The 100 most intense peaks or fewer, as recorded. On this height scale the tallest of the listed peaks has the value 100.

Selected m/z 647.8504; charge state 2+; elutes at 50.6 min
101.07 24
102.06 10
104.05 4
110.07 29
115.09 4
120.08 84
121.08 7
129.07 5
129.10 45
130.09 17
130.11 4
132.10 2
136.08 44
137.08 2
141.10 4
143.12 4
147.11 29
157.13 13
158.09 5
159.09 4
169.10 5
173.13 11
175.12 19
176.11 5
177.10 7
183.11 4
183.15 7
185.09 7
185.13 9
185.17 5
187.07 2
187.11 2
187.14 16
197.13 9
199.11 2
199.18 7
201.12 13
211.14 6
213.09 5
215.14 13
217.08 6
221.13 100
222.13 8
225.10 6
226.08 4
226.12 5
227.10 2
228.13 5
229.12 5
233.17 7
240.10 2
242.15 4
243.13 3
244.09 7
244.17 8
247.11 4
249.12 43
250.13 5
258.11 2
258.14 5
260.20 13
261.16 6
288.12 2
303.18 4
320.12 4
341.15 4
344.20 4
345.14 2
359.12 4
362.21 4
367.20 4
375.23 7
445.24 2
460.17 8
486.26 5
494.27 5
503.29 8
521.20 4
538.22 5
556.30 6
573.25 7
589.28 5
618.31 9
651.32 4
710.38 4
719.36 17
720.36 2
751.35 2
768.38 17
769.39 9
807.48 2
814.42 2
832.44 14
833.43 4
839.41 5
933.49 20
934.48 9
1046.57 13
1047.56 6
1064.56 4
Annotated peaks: 147.11 y1 +K, 260.20 y2 +L, 375.23 y3 +D, 503.29 y4 +Q, 618.31 y5 +D, 719.36 y6 +T, 832.44 y7 +L, 933.49 y8 +T, 1046.57 y9 +L, 249.12 b2 +TF, 362.21 b3 +L, 129.10 y1-H2O, 130.09 y1-NH3, 486.26 y4-NH3, 344.20 b3-H2O, 445.24 b4-H2O, 221.13 a2, 187.14 int(LT-CO), 197.13 int(LT-H2O), 201.12 int(DL-CO), 215.14 int(LT), 217.08 int(TD), 229.12 int(DL), 233.17 int(FL-CO), 244.09 int(DQ), 261.16 int(FL), 345.14 int(TDQ), 359.12 int(DQD), 460.17 int(TDQD), 101.07 imm(Q), 120.08 imm(F), 121.08 imm(F)+i, 130.11 y1-H2O+i, 222.13 a2+i, 250.13 b2+i, 934.48 y8+i
Top hit: TFLTLTDQDLK
Estimated confidence: 0.99
Bonds covered: 9 of 10; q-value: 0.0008; Protein: Protein bicaudal C homolog 1 (BICC1, Q9H694); Position in protein: 903-913; Observed mass: 1293.686 Da; Specificity: one end was not made by the enzyme; Order not fixed by the main ion series: T1-F2

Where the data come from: The biological source of the sample is Homo sapiens. Sample conditions: material: cells; health: clear cell renal cell carcinoma; treatment: anti-HIF2A pull-down. Protease: trypsin. These are HCD spectra acquired on Q Exactive.